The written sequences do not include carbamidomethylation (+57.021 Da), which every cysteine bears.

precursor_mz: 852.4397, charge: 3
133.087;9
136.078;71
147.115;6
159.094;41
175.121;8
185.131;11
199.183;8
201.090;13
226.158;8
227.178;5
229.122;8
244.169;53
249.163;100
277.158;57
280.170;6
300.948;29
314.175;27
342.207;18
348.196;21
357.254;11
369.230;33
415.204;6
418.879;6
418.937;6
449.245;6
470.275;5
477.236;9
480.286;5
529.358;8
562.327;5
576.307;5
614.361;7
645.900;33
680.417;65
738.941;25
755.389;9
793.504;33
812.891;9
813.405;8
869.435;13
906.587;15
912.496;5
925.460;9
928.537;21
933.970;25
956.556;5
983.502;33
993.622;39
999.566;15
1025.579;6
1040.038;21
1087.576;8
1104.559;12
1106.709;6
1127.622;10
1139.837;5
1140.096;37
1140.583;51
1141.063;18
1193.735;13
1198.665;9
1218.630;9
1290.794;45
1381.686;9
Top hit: YLAELVELDQYMMDKVQELPK (99%)
Modifications: none
Formula: C115H183N25O36S2
Share of listed intensity explained: 48%
Bond coverage: 16 of 20
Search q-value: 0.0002
Species: Carnobacterium divergens
Precursor neutral mass: 2554.297 Da
Matched peaks: 136.078 -> immonium Y; 147.115 -> y1; 226.158 -> y2-H2O; 244.169 -> y2; 249.163 -> a2; 277.158 -> b2; 314.175 -> int. LAE; 342.207 -> int. ELV; 348.196 -> b3; 357.254 -> y3; 449.245 -> a4; 470.275 -> y8-NH3(2+); 477.236 -> b4; 614.361 -> y5; 755.389 -> y12(2+); 812.891 -> y13(2+); 869.435 -> y14(2+); 925.460 -> y15-NH3(2+); 933.970 -> y15(2+); 956.556 -> y8; 983.502 -> y16(2+); 1040.038 -> y17(2+); 1087.576 -> y9; 1104.559 -> y18(2+); 1140.096 -> y19(2+); 1218.630 -> y10; 1381.686 -> y11
Likely also present: LDWPSLSILPLTPPR, 2+, precursor 853.01. Ions: 175.121 -> y1; 229.122 -> b2; 369.230 -> y3; 415.204 -> b3; 680.417 -> y6; 793.504 -> y7; 906.587 -> y8; 912.496 -> b8; 993.622 -> y9; 1025.579 -> b9; 1106.709 -> y10; 1193.735 -> y11; 1290.794 -> y12

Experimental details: Sample conditions: material: bacterial cells; medium: meat simulation medium; time: exponential growth phase. enzyme=trypsin. The mass spectrometer used was Q Exactive HF-X, with HCD as the fragmentation method.